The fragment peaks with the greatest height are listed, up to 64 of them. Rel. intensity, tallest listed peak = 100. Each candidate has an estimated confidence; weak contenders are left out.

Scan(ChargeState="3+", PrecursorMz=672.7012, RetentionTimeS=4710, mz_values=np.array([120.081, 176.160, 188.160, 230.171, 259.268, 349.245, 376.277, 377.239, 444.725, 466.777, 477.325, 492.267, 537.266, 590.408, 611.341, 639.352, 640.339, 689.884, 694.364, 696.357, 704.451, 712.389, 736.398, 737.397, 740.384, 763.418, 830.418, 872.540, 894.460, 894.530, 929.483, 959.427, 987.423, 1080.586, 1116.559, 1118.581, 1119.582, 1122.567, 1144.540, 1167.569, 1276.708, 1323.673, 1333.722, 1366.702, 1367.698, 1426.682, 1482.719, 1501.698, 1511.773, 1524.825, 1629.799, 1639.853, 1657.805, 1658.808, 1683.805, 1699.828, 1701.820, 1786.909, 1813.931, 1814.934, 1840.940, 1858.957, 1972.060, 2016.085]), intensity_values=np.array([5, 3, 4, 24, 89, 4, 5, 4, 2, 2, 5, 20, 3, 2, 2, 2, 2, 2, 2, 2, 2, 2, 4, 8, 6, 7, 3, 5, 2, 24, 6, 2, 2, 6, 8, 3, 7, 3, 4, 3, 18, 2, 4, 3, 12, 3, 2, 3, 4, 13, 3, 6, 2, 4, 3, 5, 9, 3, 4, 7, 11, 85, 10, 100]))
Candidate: [+229.1629]-FDFTPVGEPANLTK[+229.1629], carrying a sodium ion in place of a proton (+21.982 Da) at an undetermined site (90%)
Protein: Ribonuclease J1 (rnjA, Q45493)
What each peak is: imm F 120.081, cleaved tag 230.171, a1 349.245, y1 376.277, b1 377.239, y2 477.325, b2 492.267, y3 590.408, a3 611.341, y4 704.451, a4 712.389, b4 740.384, y6 872.540, y8 1080.586, a8 1116.559, b8 1144.540, y10 1276.708, b11 1426.682, y12 1524.825, y13 1639.853, precursor 2016.085

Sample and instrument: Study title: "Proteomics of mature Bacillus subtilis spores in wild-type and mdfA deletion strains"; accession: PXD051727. Species of origin: Bacillus subtilis PY79. Conditions of this sample: strain: PY79; material: mature spores; extract: high pH reversed-phase peptide fraction; fraction: 5. Peptides were generated by digestion with trypsin. Instrument = Orbitrap Fusion.